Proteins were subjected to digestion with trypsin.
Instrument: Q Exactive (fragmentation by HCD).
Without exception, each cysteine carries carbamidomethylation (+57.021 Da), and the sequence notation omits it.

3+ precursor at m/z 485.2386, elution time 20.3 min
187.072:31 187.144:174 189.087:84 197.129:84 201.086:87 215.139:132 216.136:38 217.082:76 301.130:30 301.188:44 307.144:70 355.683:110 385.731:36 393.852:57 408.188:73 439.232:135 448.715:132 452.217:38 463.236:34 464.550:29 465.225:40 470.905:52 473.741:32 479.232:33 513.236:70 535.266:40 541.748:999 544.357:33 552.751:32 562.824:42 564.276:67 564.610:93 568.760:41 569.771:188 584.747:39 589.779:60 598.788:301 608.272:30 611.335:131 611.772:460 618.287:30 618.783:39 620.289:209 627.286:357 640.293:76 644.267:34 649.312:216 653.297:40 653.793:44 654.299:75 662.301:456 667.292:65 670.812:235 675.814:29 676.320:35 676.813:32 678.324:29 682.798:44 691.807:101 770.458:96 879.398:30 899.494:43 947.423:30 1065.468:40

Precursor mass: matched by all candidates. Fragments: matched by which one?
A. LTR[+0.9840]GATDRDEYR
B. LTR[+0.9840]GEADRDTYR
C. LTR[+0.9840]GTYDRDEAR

B = LTR[+0.9840]GEADRDTYR.

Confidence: strong, 90%
Peak labels:
439.232  y3 +TYR
355.683  y5²⁺ +RD
448.715  y7²⁺ +AD
513.236  y8²⁺ +E
541.748  y9²⁺ +G
620.289  y10²⁺ +R[+0.9840]
670.812  y11²⁺ +T
215.139  b2 +LT
879.398  y7-NH3
1065.468  y9-NH3
611.772  y10-NH3²⁺
662.301  y11-NH3²⁺
197.129  b2-H2O
187.144  a2
479.232  precursor-H2O³⁺
187.072  GE internal
189.087  DT-CO internal
201.086  EA internal
217.082  DT internal